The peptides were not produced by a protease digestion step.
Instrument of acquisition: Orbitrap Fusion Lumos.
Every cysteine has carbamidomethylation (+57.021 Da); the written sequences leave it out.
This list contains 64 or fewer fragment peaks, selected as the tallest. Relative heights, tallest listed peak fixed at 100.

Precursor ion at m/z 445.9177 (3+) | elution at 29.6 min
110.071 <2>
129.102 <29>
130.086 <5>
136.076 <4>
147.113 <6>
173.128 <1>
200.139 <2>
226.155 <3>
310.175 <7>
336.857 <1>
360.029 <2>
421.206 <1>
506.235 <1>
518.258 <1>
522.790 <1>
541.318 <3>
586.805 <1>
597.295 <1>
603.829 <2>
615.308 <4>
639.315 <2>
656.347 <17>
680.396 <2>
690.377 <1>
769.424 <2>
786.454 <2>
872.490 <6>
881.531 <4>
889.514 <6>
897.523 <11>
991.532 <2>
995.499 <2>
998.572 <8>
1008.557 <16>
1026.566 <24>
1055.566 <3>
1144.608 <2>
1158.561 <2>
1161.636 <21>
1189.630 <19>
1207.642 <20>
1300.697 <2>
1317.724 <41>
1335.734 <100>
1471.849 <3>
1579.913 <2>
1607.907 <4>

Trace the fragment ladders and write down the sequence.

The neutral mass of the precursor (m/z 445.9177, 3+) is 1334.731 Da.

Reading the y ions from the C-terminus, with water plus a proton (19.018) as the start:
y1 147.113: +128.095 = K
y2 310.175: +163.062 = Y
y(n) 680.396: +370.221 = a gap that this step does not resolve
Subtract the last y ion from the whole peptide (MH+): 655.34 = a gap that this step does not resolve

We read the b series from the N-terminus, starting from a proton (1.007):
b(n) 541.318: +540.311 = a gap that this step does not resolve
b(n) 656.347: +115.029 = D
b(n) 769.424: +113.077 = L/I
b(n) 897.523: +128.099 = K
b(n) 1026.566: +129.043 = E
b(n) 1189.630: +163.064 = Y
MH+ - H2O - last b ion: 128.10 = K

The steps fix (540.311 Da)DLKEYK, where a mass stands for residues that they leave open. L stands for leucine or isoleucine, which have the same mass.

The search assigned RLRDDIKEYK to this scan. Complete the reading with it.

540.311: RLRD, 540.313 by calculation
The peptide's calculated mass is 1334.731 Da.

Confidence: 99%
Assignments: 147.113 [y1]; 310.175 [y2]; 680.396 [y5]; 541.318 [b4]; 656.347 [b5]; 769.424 [b6]; 897.523 [b7]; 1026.566 [b8]; 1189.630 [b9]; 129.102 [y1-H2O]; 130.086 [y1-NH3]; 421.206 [y3-H2O]; 639.315 [b5-NH3]; 1008.557 [b8-H2O]; 586.805 [b9-NH3++]; 998.572 [a8]; 1161.636 [a9]; 1335.734 [p]; 136.076 [Y immonium]